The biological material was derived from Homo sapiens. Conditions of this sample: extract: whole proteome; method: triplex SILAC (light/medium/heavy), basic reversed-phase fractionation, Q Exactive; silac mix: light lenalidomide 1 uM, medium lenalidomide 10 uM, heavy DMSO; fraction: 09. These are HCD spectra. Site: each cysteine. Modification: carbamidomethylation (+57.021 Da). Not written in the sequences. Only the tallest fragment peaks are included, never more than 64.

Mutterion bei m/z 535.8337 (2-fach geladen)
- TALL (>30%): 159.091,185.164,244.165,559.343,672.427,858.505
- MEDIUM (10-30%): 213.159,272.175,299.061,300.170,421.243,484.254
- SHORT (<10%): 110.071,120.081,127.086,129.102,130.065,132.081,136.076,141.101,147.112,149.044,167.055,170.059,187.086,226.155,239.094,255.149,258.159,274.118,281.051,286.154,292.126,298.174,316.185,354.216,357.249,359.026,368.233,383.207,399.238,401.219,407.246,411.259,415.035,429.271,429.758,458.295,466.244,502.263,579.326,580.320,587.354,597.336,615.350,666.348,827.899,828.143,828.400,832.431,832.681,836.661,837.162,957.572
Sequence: LVWITTLPK
P(correct): 99%
Competing matches: none close
Error: -0.7 ppm
Matched intensity: 77%
From protein: Probable ATP-dependent RNA helicase DDX23 (DDX23, Q9BUQ8)
Taxon: Homo sapiens
Fragment matches: 147.112 is y1, 244.165 is y2, 357.249 is y3, 458.295 is y4, 559.343 is y5, 672.427 is y6, 858.505 is y7, 429.758 is y7²⁺, 957.572 is y8, 213.159 is b2, 399.238 is b3, 129.102 is y1-H2O, 226.155 is y2-H2O, 421.243 is y7-NH3²⁺, 185.164 is a2, 258.159 is VW-CO internal, 272.175 is WI-CO internal, 286.154 is VW internal, 298.174 is ITT-H2O internal, 300.170 is WI internal, 316.185 is ITT internal, 383.207 is WIT-H2O internal, 401.219 is WIT internal, 429.271 is ITTL internal, 502.263 is WITT internal, 159.091 is Imm-W